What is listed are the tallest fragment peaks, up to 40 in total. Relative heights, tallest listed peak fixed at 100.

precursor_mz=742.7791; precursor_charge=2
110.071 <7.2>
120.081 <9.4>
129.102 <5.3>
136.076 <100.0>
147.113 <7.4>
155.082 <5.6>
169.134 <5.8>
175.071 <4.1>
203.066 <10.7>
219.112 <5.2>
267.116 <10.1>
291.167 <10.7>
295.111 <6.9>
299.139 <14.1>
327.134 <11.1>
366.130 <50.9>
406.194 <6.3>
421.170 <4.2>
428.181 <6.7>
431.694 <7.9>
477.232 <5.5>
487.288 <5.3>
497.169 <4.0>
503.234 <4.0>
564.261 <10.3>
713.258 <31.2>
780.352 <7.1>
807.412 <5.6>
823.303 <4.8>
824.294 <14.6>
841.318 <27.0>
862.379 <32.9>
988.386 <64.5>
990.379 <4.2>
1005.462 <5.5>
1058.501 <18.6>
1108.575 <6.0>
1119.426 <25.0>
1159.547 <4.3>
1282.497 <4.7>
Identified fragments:
y1 +K	147.113
y3 +GS	291.167
y4 +D	406.194
y5 +A	477.232
y6 +S	564.261
y7 +C(+45.99)	713.258
y8 +Q	841.318
y9 +F	988.386
y10 +M	1119.426
y11 +Y	1282.497
b2 +SD	203.066
b3 +Y	366.130
b4 +M	497.169
y1-H2O	129.102
y8-H2O	823.303
y8-NH3	824.294
a2	175.071
YM-CO internal	267.116
YM internal	295.111
F immonium	120.081
Y immonium	136.076
Best candidate: SDYMFQC(+45.99)SADGSK (99%)
Theoretical neutral mass: 1483.5418 Da
Bond coverage: 10 of 12
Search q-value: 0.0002
Protein: Glutathione synthetase (Gss, P46413)
Position in protein: 126-138
Taxon: Rattus norvegicus
Order not shown by the fragments: S1-D2, G11-S12
Probably mixed in: YYTPVPC(+45.99)EPATAK, 2+, precursor 743.34. Ions: b2 327.134, b3 428.181, y5 487.288, y8 862.379, y10 1058.501, y11 1159.547

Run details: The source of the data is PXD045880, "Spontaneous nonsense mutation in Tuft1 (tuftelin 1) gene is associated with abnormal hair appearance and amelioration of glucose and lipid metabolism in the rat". Sample origin: Rattus norvegicus. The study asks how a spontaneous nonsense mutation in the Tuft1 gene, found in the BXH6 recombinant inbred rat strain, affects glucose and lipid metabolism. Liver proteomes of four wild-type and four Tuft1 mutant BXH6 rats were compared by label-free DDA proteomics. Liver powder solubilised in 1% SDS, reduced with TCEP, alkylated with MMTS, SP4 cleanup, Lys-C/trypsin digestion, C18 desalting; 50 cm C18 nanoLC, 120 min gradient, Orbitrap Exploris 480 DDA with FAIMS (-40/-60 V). Sample details: strain: BXH6 recombinant inbred; material: liver; genotype: Tuft1 nonsense mutant. Protein cleavage by trypsin. Fragmentation was carried out by HCD, with Orbitrap Exploris 480 as the instrument.